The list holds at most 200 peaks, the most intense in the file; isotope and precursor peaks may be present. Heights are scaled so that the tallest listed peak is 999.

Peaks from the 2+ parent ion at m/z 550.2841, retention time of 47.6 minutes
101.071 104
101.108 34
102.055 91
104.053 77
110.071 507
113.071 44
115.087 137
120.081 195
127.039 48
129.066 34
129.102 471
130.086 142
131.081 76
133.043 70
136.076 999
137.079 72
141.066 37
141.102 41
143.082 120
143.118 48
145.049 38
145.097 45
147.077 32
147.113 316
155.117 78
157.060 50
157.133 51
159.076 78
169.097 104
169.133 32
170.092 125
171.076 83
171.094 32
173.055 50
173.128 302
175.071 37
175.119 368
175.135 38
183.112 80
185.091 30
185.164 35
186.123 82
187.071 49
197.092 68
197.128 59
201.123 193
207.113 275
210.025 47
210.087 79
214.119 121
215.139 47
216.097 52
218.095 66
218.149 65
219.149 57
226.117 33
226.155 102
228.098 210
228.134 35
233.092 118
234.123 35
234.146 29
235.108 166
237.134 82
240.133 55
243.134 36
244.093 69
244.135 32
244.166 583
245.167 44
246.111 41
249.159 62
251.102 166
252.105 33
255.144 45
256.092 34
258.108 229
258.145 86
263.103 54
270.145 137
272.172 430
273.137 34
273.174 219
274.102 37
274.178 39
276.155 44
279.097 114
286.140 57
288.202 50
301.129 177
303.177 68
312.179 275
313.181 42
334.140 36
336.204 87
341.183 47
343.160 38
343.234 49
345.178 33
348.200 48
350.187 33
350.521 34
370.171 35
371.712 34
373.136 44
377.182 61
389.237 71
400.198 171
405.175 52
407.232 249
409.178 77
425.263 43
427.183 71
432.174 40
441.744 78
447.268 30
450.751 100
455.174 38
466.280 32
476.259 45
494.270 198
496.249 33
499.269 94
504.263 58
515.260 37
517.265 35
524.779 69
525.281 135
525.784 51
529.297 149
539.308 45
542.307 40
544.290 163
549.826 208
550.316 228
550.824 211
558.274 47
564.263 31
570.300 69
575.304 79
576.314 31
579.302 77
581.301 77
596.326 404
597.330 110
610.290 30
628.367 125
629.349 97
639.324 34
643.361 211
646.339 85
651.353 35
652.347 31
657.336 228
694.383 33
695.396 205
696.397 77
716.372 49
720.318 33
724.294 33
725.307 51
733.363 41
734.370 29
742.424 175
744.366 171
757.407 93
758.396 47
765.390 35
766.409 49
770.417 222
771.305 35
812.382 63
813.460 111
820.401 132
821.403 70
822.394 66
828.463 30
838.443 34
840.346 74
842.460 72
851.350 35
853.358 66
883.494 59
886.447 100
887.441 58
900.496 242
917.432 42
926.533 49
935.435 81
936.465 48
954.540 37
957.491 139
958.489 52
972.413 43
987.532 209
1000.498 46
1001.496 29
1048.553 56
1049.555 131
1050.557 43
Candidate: AADFVGNHIR
Confidence: strong, 85%
Mods: none; Monoisotopic mass: 1098.5570 Da; Precursor mass error: -3.1 ppm; Intensity explained: 15%; Cleavages seen: 8 of 9; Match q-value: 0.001; Protein match: Dehydrogenase/reductase SDR family member 6 (DPMN_040929, A0A9D4CWX6); Protein positions: 161-170; Specificity: one end was not made by the enzyme; Order not fixed by the main ion series: none
Assigned peaks:
110.071	imm H
115.087	a(2)+
120.081	imm F
143.082	b(2)+
175.119	y(1)+
258.108	b(3)+
288.202	y(2)+
348.200	y(6)++
377.182	a(4)+
405.175	b(4)+
425.263	y(3)+
539.308	y(4)+
579.302	y(5)-NH3+
596.326	y(5)+
597.330	y(5)+ isotope
695.396	y(6)+
696.397	y(6)+ isotope
842.460	y(7)+
957.491	y(8)+
958.489	y(8)+ isotope

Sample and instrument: The analysed material came from Dreissena rostriformis bugensis. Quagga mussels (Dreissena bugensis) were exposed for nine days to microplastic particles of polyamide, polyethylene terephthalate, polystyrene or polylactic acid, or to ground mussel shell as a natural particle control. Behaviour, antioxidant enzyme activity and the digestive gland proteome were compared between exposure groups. Proteins were digested with trypsin. MS/MS acquired on Q Exactive HF-X.